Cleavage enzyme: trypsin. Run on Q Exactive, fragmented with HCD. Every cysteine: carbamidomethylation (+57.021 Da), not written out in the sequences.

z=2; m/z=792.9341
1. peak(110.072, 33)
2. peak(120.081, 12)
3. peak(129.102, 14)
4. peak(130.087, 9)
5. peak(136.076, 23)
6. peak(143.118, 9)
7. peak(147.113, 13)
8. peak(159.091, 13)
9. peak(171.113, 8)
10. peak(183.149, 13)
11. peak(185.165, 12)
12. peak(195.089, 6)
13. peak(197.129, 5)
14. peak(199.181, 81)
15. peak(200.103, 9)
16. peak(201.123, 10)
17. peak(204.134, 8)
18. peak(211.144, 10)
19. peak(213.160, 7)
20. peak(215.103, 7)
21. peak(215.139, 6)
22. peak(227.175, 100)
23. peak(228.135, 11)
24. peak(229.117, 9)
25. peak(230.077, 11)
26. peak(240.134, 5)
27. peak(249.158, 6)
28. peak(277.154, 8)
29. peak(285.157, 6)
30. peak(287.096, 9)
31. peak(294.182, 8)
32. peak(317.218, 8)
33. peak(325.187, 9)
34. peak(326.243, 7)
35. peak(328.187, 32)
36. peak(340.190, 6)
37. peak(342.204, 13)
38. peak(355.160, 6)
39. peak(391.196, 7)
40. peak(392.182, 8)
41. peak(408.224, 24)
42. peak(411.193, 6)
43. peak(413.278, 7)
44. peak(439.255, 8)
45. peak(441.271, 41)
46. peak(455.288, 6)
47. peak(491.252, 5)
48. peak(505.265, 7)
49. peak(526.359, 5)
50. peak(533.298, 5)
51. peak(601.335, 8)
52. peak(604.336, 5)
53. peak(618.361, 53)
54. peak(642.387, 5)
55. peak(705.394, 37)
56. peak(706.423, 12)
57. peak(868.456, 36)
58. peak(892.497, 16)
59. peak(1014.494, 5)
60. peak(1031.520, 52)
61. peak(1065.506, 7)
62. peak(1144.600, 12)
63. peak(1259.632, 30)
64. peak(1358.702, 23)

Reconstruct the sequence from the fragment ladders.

Precursor m/z = 792.9341, charge = 2+, neutral mass = 1583.854 Da.

y ladder as read from the C-terminus, with water plus a proton (19.018) as the base:
y1 147.113: +128.095 = K
y2 294.182: +147.069 = F
y3 408.224: +114.042 = N
y5 618.361: +210.137 = a gap that fits L/I + P (order open)
y6 705.394: +87.033 = S
y7 868.456: +163.062 = Y
y8 1031.520: +163.064 = Y
y9 1144.600: +113.080 = L/I
y10 1259.632: +115.032 = D
y11 1358.702: +99.070 = V
Last y ion to MH+: 226.16 = possibly L/I + L/I

b series (read from the N-terminus; start 1.007, a proton):
b2 227.175: +226.168 = possibly L/I + L/I
b3 326.243: +99.068 = V
b4 441.271: +115.028 = D

That gives {226.168}VDLYYS{210.137}NFK; these steps do not settle the rest. Read L as L or I.

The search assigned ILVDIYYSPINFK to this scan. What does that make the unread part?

IL weighs 226.168, for the gap of 226.168.
PI weighs 210.137, for the gap of 210.137.
Peptide mass: 1583.860 Da (calculated).

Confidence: 99%
Peak assignments:
| m/z | ion |
|---|---|
| 120.08 | F immonium |
| 129.10 | y1-18 |
| 130.09 | y1-17 |
| 136.08 | Y immonium |
| 147.11 | y1 |
| 183.15 | int(PI-28) |
| 185.17 | int(LV-28) |
| 199.18 | a2 |
| 201.12 | int(DI-28) |
| 211.14 | int(PI) |
| 213.16 | int(LV) |
| 215.10 | int(VD) |
| 227.18 | b2 |
| 228.14 | int(IN) |
| 229.12 | int(DI) |
| 277.15 | y2-17 |
| 294.18 | y2 |
| 325.19 | int(PIN) |
| 326.24 | b3 |
| 328.19 | int(LVD) |
| 391.20 | y3-17 |
| 392.18 | int(DIY) |
| 408.22 | y3 |
| 413.28 | a4 |
| 441.27 | b4 |
| 491.25 | int(VDIY) |
| 601.34 | y5-17 |
| 618.36 | y5 |
| 705.39 | y6 |
| 868.46 | y7 |
| 1014.49 | y8-17 |
| 1031.52 | y8 |
| 1144.60 | y9 |
| 1259.63 | y10 |
| 1358.70 | y11 |